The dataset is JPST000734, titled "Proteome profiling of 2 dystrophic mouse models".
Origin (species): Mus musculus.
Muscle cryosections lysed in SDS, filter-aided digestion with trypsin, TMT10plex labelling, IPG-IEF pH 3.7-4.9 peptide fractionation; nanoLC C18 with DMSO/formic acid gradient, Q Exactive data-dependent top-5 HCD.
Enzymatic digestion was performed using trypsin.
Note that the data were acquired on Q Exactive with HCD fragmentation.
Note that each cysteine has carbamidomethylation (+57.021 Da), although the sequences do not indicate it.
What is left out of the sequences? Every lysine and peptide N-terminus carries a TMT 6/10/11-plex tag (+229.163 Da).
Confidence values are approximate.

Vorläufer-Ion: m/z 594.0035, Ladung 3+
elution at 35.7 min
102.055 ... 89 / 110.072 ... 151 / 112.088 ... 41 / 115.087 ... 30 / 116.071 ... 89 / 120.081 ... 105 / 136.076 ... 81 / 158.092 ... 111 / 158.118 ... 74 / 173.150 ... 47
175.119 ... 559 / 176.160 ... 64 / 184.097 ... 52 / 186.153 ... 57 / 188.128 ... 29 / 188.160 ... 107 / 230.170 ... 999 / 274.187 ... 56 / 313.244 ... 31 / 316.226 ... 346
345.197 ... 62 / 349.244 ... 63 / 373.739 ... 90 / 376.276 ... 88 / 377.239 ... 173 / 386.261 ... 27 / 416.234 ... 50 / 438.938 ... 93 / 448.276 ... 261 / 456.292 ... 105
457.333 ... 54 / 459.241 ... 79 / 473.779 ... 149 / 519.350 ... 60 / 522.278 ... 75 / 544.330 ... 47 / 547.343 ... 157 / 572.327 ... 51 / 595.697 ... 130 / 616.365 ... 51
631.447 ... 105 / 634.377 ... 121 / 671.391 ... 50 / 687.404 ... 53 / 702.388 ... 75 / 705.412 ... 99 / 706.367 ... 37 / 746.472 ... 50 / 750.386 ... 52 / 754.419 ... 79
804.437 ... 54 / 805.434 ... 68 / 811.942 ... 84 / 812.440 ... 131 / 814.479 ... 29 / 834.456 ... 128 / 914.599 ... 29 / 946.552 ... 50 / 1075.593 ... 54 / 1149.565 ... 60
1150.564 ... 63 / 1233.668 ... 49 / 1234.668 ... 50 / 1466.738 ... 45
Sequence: FAVSAEAEDKVR
Conf.: 0.99
PTMs: only the fixed ones | Elemental formula: C73[13C]8H132N18[15N]2O24 | Mass error: -2.6 ppm | Cleavages seen: 10 of 11 | Protein: Protein KHNYN (Khnyn, Q80U38) | Location: 14-25 | Species: Mus musculus | Order not shown by the fragments: A7-E8
Marked peaks: 175.119 [y1] | 274.187 [y2] | 631.447 [y3] | 316.226 [y3++] | 746.472 [y4] | 373.739 [y4++] | 946.552 [y6] | 473.779 [y6++] | 1075.593 [y7] | 1233.668 [y9] | 702.388 [y11++] | 377.239 [b1] | 448.276 [b2] | 547.343 [b3] | 634.377 [b4] | 705.412 [b5] | 834.456 [b6] | 1149.565 [b9] | 158.092 [y1-NH3] | 616.365 [b4-H2O] | 687.404 [b5-H2O] | 349.244 [a1] | 519.350 [a3] | 457.333 [int KV] | 102.055 [immonium E] | 112.088 [immonium R-NH3] | 120.081 [immonium F] | 230.170 [intact tag] | 1150.564 [b9 M+1] | 1234.668 [y9 M+1]